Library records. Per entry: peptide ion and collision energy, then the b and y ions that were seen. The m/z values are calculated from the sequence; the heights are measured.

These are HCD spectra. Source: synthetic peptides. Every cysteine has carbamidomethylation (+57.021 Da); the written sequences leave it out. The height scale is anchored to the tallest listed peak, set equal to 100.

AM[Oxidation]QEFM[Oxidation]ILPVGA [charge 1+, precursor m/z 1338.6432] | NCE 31
219.080=16 "b2"
343.198=40 "y4"
347.138=39 "b3"
456.282=36 "y5"
476.181=60 "b4"
623.249=44 "b5"
770.285=100 "b6"
883.369=69 "b7"
996.453=14 "b8"

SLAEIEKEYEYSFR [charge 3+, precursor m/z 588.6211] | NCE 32
175.119=14 "y1"
201.123=67 "b2"
272.160=14 "b3"
322.187=7 "y2"
401.203=7 "b4"
409.219=22 "y3"
561.267=30 "y8^2+"
572.283=45 "y4"
625.788=20 "y9^2+"
682.330=36 "y10^2+"
701.325=31 "y5"
746.851=24 "y11^2+"
771.425=1 "b7"
782.370=100 "y12^2+"
838.912=2 "y13^2+"
864.389=49 "y6"
900.467=6 "b8"
993.431=55 "y7"
1063.531=2 "b9"
1121.526=30 "y8"
1250.569=18 "y9"
1363.653=4 "y10"

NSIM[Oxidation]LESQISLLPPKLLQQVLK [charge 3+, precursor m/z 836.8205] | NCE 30
147.113=5 "y1"
202.082=28 "b2"
260.197=9 "y2"
315.166=39 "b3"
359.265=4 "y3"
462.202=20 "b4"
533.853=2 "y9^2+"
575.286=6 "b5"
582.379=64 "y10^2+"
638.921=3 "y11^2+"
738.979=9 "y13^2+"
795.521=10 "y14^2+"
859.551=6 "y15^2+"
903.067=43 "y16^2+"
967.588=58 "y17^2+"
1024.130=54 "y18^2+"
1066.698=14 "y9"
1097.648=57 "y19^2+"
1154.190=7 "y20^2+"
1163.751=100 "y10"
1276.835=12 "y11"
1389.919=5 "y12"
1476.951=11 "y13"

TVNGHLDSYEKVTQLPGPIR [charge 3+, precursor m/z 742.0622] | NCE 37
175.119=16 "y1"
201.123=13 "b2"
270.169=4 "y5^2+"
442.277=6 "y4"
509.247=7 "b5"
539.330=100 "y5"
554.846=4 "y10^2+"
622.331=7 "b6"
652.414=17 "y6"
737.358=8 "b7"
780.473=17 "y7"
824.390=7 "b8"
881.520=54 "y8"
980.589=22 "y9"
987.453=4 "b9"
1012.532=5 "y18^2+"
1108.684=8 "y10"
1116.496=13 "b10"
1487.822=4 "y13"
1602.849=6 "y14"

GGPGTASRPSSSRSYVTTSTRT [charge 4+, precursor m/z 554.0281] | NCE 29
115.050=3 "b2"
120.066=4 "y1"
212.103=3 "b3"
269.124=4 "b4"
370.172=2 "b5"
464.246=2 "y4"
550.273=3 "b17^3+"
562.624=1 "y15^3+"
565.294=2 "y5"
591.634=13 "y16^3+"
615.313=34 "y17^3+"
643.316=3 "b14^2+"
648.996=39 "y18^3+"
666.342=2 "y6"
668.003=100 "y19^3+"
673.339=1 "y12^2+"
700.354=27 "y20^3+"
765.381=5 "y14^2+"

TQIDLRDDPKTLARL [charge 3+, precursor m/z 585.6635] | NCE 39
132.102=2 "y1"
230.114=34 "b2"
288.203=4 "y2"
351.237=7 "y6^2+"
359.240=13 "y3"
399.763=19 "y7^2+"
458.225=3 "b4"
472.324=20 "y4"
573.372=100 "y5"
592.841=22 "y10^2+"
642.333=1 "b11^2+"
649.383=33 "y11^2+"
698.875=2 "b12^2+"
701.467=34 "y6"
706.896=18 "y12^2+"
727.410=2 "b6"
763.438=13 "y13^2+"
798.520=36 "y7"
827.468=2 "y14^2+"
842.437=6 "b7"
957.464=54 "b8"
1028.573=2 "y9"

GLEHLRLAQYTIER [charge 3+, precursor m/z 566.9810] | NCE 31
171.113=26 "b2"
175.119=32 "y1"
209.126=1 "y3^2+"
219.111=1 "b4^2+"
259.650=3 "y4^2+"
300.155=3 "b3"
304.162=6 "y2"
341.182=3 "y5^2+"
353.703=14 "b6^2+"
405.211=1 "y6^2+"
410.245=9 "b7^2+"
417.246=13 "y3"
437.214=8 "b4"
445.764=19 "b8^2+"
509.793=31 "b9^2+"
518.293=35 "y4"
550.298=10 "b5"
575.322=31 "y9^2+"
591.325=9 "b10^2+"
631.864=68 "y10^2+"
641.849=9 "b11^2+"
681.357=32 "y5"
698.391=2 "b12^2+"
700.394=100 "y11^2+"
706.399=3 "b6"
762.912=4 "b13^2+"
764.915=100 "y12^2+"
809.415=13 "y6"
819.484=2 "b7"
821.457=1 "y13^2+"
880.452=7 "y7"
890.521=7 "b8"
993.536=4 "y8"
1018.579=5 "b9"
1282.690=1 "b11"

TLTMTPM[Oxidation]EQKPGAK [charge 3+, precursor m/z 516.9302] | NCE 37
147.113=16 "y1"
215.139=36 "b2"
218.150=5 "y2"
275.171=7 "y3"
316.187=5 "b3"
372.224=64 "y4"
447.227=2 "b4"
452.731=10 "y8^2+"
500.319=15 "y5"
501.258=100 "y9^2+"
548.275=1 "b5"
551.782=20 "y10^2+"
617.302=1 "y11^2+"
628.378=9 "y6"
667.826=4 "y12^2+"
724.368=1 "y13^2+"
757.420=24 "y7"
904.456=9 "y8"
1001.508=28 "y9"
1102.556=5 "y10"